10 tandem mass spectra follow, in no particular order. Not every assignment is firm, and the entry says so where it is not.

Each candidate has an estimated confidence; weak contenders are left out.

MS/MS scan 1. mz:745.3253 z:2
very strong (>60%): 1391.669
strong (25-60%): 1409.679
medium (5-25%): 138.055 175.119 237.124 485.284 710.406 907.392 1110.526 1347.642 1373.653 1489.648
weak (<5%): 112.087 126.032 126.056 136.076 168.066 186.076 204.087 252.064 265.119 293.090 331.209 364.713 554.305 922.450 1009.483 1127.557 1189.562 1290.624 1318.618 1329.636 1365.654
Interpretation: TYTSGGDRS[+79.9663]PGGVR
Estimated confidence: probable, 90%
Alternatives: TYTS[+79.9663]GGDRSPGGVR - outside chance, 5%
These differ only in where the modification sits.
Fragment annotation for the first candidate:
ion	m/z
y1	175.119
y3	331.209
y5	485.284
b2	265.119
y6-H3PO4	554.305
y7-H3PO4	710.406
y12-H3PO4	1127.557
y13-H3PO4	1290.624
b9-H3PO4	907.392
a2	237.124
precursor	1489.648
imm. R-NH3	112.087
imm. Y	136.076

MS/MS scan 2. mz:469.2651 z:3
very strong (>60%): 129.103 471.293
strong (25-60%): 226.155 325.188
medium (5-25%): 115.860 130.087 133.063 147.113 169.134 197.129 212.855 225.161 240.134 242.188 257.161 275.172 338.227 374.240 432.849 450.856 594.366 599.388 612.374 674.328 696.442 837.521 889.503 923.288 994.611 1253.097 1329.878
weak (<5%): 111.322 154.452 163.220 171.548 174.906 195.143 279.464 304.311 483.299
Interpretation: KLSLTS[+79.9663]PKPVQK
Estimated confidence: favoured, 80%
Alternatives: KLS[+79.9663]LTSPKPVQK - outside chance, 10%; KLSLT[+79.9663]SPKPVQK - outside chance, 10%
These differ only in where the modification sits.
Fragment annotation for the first candidate:
ion	m/z
y1	147.113
y2	275.172
y3	374.240
y4	471.293
y5	599.388
y6	696.442
b2	242.188
y1-H2O	129.103
y1-NH3	130.087
y2-H2O	257.161
b2-NH3	225.161
b6-H3PO4	612.374
b8-H3PO4	837.521
int(PVQ)	325.188

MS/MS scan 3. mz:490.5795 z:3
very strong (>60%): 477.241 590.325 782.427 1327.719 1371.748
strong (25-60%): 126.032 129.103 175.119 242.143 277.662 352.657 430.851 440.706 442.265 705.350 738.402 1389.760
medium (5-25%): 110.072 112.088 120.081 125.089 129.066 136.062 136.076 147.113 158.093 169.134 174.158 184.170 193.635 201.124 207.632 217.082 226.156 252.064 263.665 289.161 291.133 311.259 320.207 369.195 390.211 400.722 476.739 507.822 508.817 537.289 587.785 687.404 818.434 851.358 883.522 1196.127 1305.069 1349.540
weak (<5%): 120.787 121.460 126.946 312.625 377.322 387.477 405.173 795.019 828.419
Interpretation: RRTS[+79.9663]ALDISTGGR
Estimated confidence: probable, 95%
Alternatives: RRT[+79.9663]SALDISTGGR - outside chance, 5%
These differ only in where the modification sits.
Fragment annotation for the first candidate:
ion	m/z
y1	175.119
y3	289.161
y4	390.211
y5	477.241
y6	590.325
y7	705.350
y8	818.434
b3(2+)	207.632
b4(2+)	291.133
b7(2+)	440.706
y1-NH3	158.093
b4-H3PO4(2+)	242.143
b5-H3PO4(2+)	277.662
b7-H3PO4	782.427
int(IS)	201.124
imm. R-NH3	112.088

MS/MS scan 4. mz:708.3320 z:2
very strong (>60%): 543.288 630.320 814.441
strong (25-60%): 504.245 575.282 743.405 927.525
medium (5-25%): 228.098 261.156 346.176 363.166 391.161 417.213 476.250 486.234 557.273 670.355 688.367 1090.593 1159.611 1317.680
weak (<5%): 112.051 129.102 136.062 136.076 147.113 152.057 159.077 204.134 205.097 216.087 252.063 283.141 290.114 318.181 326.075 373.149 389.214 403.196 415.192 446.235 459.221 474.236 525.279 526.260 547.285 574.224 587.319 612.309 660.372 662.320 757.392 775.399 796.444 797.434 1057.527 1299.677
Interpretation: TGS[+79.9663]YLALSPGQGGK
Estimated confidence: secure, 98%
Alternatives: none close
Fragment annotation:
ion	m/z
y1	147.113
y2	204.134
y3	261.156
y4	389.214
y5	446.235
y6	543.288
y7	630.320
y8	743.405
y9	814.441
y10	927.525
y11	1090.593
b2	159.077
b3	326.075
y1-H2O	129.102
y6-NH3	526.260
y7-H2O	612.309
y12-H3PO4	1159.611
b3-H3PO4	228.098
b4-H3PO4	391.161
b5-H3PO4	504.245
b6-H3PO4	575.282
b7-H3PO4	688.367
b8-H3PO4	775.399
b11-H3PO4	1057.527
int(PGQ)	283.141
imm. Y	136.076

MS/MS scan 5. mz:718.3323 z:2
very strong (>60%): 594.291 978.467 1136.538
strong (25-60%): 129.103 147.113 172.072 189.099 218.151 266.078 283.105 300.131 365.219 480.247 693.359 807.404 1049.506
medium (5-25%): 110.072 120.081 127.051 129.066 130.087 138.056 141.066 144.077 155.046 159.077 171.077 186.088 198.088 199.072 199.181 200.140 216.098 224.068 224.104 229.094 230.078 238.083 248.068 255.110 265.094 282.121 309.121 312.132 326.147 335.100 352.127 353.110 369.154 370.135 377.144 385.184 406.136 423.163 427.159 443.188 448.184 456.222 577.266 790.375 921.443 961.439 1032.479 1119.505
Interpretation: NGQSAGNNVNDFAK
Estimated confidence: secure, 99%
Alternatives: none close
Fragment annotation:
ion	m/z
y1	147.113
y2	218.151
y3	365.219
y4	480.247
y5	594.291
y6	693.359
y7	807.404
y8	921.443
y9	978.467
y10	1049.506
y11	1136.538
b2	172.072
b3	300.131
y1-H2O	129.103
y1-NH3	130.087
y2-H2O	200.140
y5-NH3	577.266
y7-NH3	790.375
y9-NH3	961.439
y10-NH3	1032.479
y11-NH3	1119.505
b2-NH3	155.046
b3-H2O	282.121
b3-NH3	283.105
b4-H2O	369.154
b4-NH3	370.135
a2	144.077
int(AG)	129.066
int(SA-H2O)	141.066
int(SA)	159.077
int(GQ)	186.088
int(QS-H2O)	198.088
int(QS)	216.098
int(NN)	229.094
int(ND)	230.078
int(NDF)	377.144
int(GNNV)	385.184
int(NVND)	443.188
int(NDFA)	448.184
imm. F	120.081

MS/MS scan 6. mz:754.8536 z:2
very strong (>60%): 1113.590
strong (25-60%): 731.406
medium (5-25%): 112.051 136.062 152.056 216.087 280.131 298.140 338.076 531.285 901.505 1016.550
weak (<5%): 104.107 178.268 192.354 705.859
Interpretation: S[+79.9663]LDPDGISLDIQR
Estimated confidence: probable, 90%
Alternatives: none close
Fragment annotation:
ion	m/z
y4	531.285
y6	731.406
y8	901.505
y9	1016.550
y10	1113.590
b3-H3PO4	298.140
precursor-H3PO4(2+)	705.859

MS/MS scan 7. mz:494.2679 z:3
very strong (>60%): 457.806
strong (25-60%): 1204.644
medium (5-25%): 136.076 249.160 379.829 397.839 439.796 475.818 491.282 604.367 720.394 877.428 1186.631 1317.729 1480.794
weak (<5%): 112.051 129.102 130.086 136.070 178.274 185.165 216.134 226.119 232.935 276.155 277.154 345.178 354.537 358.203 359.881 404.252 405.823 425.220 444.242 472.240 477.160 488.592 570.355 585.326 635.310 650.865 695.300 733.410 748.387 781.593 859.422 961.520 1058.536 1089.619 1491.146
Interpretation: YLDKDIEISKEK
Estimated confidence: secure, 99%
Alternatives: none close
Fragment annotation:
ion	m/z
y2	276.155
y3	404.252
y4	491.282
y5	604.367
y6	733.410
y8	961.520
y9	1089.619
y10	1204.644
y11	1317.729
b2	277.154
b5	635.310
b6	748.387
b7	877.428
y1-H2O	129.102
y1-NH3	130.086
y6-H2O(2+)	358.203
y10-H2O	1186.631
b7-H2O	859.422
a2	249.160
a6	720.394
precursor-NH3(3+)	488.592
precursor	1480.794
int(SK)	216.134
int(SKE)	345.178
int(LDKD)	472.240
imm. Y	136.076

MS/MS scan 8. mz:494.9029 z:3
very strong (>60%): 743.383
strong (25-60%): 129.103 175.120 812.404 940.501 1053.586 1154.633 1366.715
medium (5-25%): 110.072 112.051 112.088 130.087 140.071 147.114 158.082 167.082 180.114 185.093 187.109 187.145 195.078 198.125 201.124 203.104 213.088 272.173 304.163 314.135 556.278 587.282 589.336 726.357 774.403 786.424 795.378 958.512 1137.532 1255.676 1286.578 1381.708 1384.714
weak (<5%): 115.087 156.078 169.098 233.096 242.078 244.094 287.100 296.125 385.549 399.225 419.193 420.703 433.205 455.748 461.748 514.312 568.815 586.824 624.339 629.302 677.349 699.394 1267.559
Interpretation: ETTIKS[+79.9663]PGREER
Estimated confidence: probable, 90%
Alternatives: ET[+79.9663]TIKSPGREER - outside chance, 5%
These differ only in where the modification sits.
Fragment annotation for the first candidate:
ion	m/z
y1	175.120
y2	304.163
y3	433.205
y6	743.383
b7(2+)	419.193
y5-NH3	629.302
y6-NH3	726.357
y7-H3PO4	812.404
y8-H3PO4	940.501
y9-H3PO4	1053.586
y10-H3PO4	1154.633
y11-H3PO4	1255.676
b2-H2O	213.088
b3-H2O	314.135
a2	203.104
imm. R-NH3	112.088

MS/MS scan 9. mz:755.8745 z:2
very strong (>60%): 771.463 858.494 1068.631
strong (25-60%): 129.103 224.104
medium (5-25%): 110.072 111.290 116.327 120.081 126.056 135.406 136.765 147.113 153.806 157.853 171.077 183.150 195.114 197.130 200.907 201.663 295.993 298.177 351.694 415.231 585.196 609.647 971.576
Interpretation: SSST[+79.9663]PLSPVSEVLK
Estimated confidence: outside chance, 25%
Alternatives: S[+79.9663]SSTPLSPVSEVLK - outside chance, 25%; SS[+79.9663]STPLSPVSEVLK - outside chance, 20%; SSS[+79.9663]TPLSPVSEVLK - outside chance, 20%
These differ only in where the modification sits.
Fragment annotation for the first candidate:
ion	m/z
y1	147.113
y7	771.463
y8	858.494
y9	971.576
y10	1068.631
y1-H2O	129.103
int(PV)	197.130
int(PLS)	298.177

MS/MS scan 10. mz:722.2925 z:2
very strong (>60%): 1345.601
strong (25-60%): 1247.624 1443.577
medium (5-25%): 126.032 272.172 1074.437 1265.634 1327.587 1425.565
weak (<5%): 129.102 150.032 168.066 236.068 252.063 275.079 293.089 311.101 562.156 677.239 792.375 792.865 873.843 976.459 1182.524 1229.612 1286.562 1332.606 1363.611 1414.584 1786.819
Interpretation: S[+79.9663]RSHESLAGS[+79.9663]PR
Estimated confidence: outside chance, 35%
Alternatives: SRS[+79.9663]HESLAGS[+79.9663]PR - outside chance, 20%
These differ only in where the modification sits.
Fragment annotation for the first candidate:
ion	m/z
y2	272.172
b5	677.239
b10-H3PO4	1074.437
precursor	1443.577

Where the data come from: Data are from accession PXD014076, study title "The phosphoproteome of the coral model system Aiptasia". The biological material was derived from Exaiptasia diaphana. Protease: trypsin. The peak lists were processed by MaxQuant, which moves fragments of known charge to their 1+ m/z.